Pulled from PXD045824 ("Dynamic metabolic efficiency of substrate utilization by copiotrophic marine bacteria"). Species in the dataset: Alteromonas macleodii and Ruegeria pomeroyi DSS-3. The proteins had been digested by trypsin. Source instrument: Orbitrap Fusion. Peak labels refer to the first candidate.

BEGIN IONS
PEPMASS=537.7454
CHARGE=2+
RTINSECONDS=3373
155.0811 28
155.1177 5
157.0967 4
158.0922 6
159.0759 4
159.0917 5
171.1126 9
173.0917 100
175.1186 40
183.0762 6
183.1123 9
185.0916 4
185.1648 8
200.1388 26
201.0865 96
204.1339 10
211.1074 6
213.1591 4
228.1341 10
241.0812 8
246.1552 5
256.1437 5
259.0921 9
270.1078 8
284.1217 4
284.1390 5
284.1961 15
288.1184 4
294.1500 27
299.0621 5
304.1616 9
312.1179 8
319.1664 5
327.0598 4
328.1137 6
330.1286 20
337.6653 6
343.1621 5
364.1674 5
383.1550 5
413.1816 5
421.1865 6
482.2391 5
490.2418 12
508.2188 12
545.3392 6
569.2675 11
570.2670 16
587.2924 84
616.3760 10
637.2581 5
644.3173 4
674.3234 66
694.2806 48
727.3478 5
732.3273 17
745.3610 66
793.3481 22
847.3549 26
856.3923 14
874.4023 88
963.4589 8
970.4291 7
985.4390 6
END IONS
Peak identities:
y1 +R	175.1186
y2 +E	304.1616
y3 +W	490.2418
y4 +P	587.2924
y4 2+	294.1500
y5 +S	674.3234
y5 2+	337.6653
y6 +A	745.3610
y7 +E	874.4023
b2 +AE	201.0865
b3 +E	330.1286
y1-NH3	158.0922
y4-NH3	570.2670
y6-H2O	727.3478
y7-H2O	856.3923
y8-H2O	985.4390
b2-H2O	183.0762
b3-H2O	312.1179
b4-H2O	383.1550
a2	173.0917
internal SP-CO	157.0967
internal AS	159.0759
internal SP	185.0916
internal EE-H2O	241.0812
internal PW-CO	256.1437
internal EE	259.0921
internal EAS-H2O	270.1078
internal PW	284.1390
internal EAS	288.1184
internal PWE	413.1816
Imm-W	159.0917
Sequences that fit:
1. AEEASPWER - 0.99
Modifications: none; Monoisotopic mass: 1073.4778 Da; Mass error: -1.4 ppm; Intensity explained: 68%; Cleavages seen: 7 of 8; Species: Ruegeria pomeroyi; Order not fixed by the main ion series: A1-E2